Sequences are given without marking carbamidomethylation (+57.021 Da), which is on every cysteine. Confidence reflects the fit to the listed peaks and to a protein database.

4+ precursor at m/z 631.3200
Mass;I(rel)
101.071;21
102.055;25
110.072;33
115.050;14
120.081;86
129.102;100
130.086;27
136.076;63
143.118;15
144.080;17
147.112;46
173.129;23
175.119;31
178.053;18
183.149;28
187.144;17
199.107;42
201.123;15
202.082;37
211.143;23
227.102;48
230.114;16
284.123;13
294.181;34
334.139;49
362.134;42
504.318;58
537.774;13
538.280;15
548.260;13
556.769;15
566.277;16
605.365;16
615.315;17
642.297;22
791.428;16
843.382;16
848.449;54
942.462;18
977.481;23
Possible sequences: {"[+42.0106]-M[+15.9949]DYPKQTQVSVLPEGGETPLFK": "strong"}
Mods: acetylation on the N-terminus and oxidation on M1 | Elemental formula: C113H176N26O37S | Theoretical neutral mass: 2521.2410 Da | Intensity explained: 51% | Bonds covered: 7 of 21 | Source protein: Gelsolin (GSN, P06396) | Location: 369-390 | Protein's organism: Homo sapiens | Residues the ladder does not order: M1-L12, P13-E14, G16-E17, P19-L20
Ions assigned:
147.112 y1
294.181 y2
504.318 y4
605.365 y5
791.428 y7
848.449 y8
537.774 y10++
129.102 y1-H2O
130.086 y1-NH3
615.315 precursor-CH4SO++++
284.123 PEG internal
101.071 immonium Q
102.055 immonium E
120.081 immonium F
136.076 immonium Y
538.280 y10++ isotope

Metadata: Organism of origin: Homo sapiens. Conditions of this sample: material: peripheral blood mononuclear cells; treatment: inflammatory stimulation plus dexamethasone; extract: cytoplasmic proteins. The digesting enzyme was trypsin. Method used for fragmentation: HCD.